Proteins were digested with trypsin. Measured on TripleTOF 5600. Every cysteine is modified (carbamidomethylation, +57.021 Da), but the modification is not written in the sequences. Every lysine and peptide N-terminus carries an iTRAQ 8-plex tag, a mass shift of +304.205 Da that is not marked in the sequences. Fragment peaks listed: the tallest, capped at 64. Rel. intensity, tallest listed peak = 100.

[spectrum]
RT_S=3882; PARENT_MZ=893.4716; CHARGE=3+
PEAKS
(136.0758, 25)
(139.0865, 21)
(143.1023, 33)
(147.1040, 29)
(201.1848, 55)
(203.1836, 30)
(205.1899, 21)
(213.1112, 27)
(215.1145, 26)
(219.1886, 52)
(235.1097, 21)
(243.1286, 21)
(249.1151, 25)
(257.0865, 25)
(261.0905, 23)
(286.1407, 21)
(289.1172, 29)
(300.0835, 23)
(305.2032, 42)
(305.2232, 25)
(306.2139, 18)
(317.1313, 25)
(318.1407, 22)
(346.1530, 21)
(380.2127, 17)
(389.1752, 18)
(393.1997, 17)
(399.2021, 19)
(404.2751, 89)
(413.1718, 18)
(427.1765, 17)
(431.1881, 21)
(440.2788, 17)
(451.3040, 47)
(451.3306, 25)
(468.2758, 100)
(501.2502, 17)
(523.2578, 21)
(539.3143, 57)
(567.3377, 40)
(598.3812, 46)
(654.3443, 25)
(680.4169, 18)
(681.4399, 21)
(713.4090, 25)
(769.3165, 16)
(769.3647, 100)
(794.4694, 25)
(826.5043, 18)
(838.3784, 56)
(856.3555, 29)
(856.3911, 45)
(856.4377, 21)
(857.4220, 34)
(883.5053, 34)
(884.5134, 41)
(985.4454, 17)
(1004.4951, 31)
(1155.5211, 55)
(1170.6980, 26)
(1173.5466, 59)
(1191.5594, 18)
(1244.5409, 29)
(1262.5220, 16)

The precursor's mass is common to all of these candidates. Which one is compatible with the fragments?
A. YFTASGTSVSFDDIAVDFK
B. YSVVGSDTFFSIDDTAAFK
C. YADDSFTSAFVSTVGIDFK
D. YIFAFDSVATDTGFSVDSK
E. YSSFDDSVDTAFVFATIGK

Select C (YADDSFTSAFVSTVGIDFK). In terms of matched b and y ions, the counts are 4 for A, 2 for B, 10 for C, 1 for D and 1 for E.

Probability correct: 99%
Fragment matches: imm. Y at 136.0758 | int GID at 286.1407 | a1 at 440.2788 | b1 at 468.2758 | b2 at 539.3143 | y2 at 598.3812 | b3 at 654.3443 | y3 at 713.4090 | b4 at 769.3647 | y4 at 826.5043 | b5-H2O at 838.3784 | b5 at 856.3911 | y5 at 883.5053 | b6-H2O at 985.4454 | y16-NH3^2+ at 1004.4951 | b8-H2O at 1173.5466 | b8 at 1191.5594